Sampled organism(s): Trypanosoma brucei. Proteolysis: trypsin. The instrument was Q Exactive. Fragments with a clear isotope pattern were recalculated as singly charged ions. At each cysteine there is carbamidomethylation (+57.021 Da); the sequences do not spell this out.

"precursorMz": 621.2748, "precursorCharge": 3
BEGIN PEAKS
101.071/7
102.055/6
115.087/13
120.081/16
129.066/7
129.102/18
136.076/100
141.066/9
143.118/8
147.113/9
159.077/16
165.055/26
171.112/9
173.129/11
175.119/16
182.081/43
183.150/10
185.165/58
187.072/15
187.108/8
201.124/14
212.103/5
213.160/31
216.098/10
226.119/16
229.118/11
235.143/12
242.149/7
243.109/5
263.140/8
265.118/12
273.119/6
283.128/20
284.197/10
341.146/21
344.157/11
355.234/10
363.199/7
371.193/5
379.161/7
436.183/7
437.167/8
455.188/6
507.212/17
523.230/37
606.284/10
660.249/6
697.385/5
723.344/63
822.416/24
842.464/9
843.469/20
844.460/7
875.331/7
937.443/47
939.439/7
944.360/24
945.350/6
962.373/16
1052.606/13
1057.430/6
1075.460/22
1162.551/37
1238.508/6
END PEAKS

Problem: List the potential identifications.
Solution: {"ADDDKDSQSLYVAGNTY": "99%"}

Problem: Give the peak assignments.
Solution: 136.076: imm. Y, 723.344: y13^2, 182.081: y1, 944.360: b9-H2O, 1075.460: b10, 283.128: y2, 507.212: y5-H2O, 159.077: a2, 962.373: b9, 187.072: b2, 265.118: y2-H2O, 344.157: int. AGNT, 606.284: y6-H2O, 437.167: y4-NH3, 379.161: y3-H2O, 101.071: imm. Q, 436.183: y4-H2O, 875.331: b8, 1057.430: b10-H2O, 273.119: int. GNT, 945.350: b9-NH3, 1238.508: b11, 660.249: b6, 243.109: int. AGN

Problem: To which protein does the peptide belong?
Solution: Fructose-bisphosphate aldolase, glycosomal (ALD, P07752), residues 356 to 372.

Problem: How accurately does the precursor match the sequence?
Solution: A theoretical m/z of 621.2744 puts the error at +0.6 ppm.

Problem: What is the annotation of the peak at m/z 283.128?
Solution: That peak, m/z 283.128, is y2: the last 2 residues (TY), charge 1+.

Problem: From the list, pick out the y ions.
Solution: y1, y2 and y13.